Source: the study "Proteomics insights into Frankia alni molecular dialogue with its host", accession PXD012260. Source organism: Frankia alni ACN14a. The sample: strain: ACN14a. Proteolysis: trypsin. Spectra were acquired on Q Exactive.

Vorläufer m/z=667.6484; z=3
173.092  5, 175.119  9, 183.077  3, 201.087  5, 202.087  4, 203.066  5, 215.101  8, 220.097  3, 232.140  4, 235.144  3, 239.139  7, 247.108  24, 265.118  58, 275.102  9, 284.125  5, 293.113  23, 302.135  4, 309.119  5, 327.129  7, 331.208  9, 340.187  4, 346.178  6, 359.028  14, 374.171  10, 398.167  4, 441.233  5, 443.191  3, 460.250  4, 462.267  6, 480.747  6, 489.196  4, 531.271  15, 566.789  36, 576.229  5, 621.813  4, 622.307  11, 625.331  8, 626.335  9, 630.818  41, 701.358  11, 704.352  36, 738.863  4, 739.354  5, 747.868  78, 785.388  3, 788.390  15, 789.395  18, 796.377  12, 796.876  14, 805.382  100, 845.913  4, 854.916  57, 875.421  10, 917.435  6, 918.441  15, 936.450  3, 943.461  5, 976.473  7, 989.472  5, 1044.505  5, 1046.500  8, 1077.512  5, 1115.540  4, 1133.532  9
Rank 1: EYVDSFQATSAGREEVGR, probability 99%
Modifications: none | Chemical formula: C84H129N25O32 | Error: -0.1 ppm | Share of listed intensity explained: 73% | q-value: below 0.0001 | Source protein: ATP synthase subunit alpha (atpA, Q0RDB2) | Protein's organism: Frankia alni
Explained peaks:
AT internal	173.09
y1	175.12
DS internal	203.07
VD internal	215.10
y2	232.14
a2	265.12
b2-H2O	275.10
VDS-H2O internal	284.13
b2	293.11
VDS internal	302.14
y3	331.21
b3-H2O	374.17
y4	460.25
y9 2+	480.75
b4-H2O	489.20
y10 2+	531.27
y11 2+	566.79
b5-H2O	576.23
y12-H2O 2+	621.81
y12-NH3 2+	622.31
y12 2+	630.82
y13 2+	704.35
y14-H2O 2+	738.86
y14-NH3 2+	739.35
y14 2+	747.87
y7-NH3	785.39
y15-H2O 2+	796.38
y15-NH3 2+	796.88
y15 2+	805.38
y16-H2O 2+	845.91
y16 2+	854.92
y17 2+	936.45
y9-NH3	943.46
y10-NH3	1044.51
y11-NH3	1115.54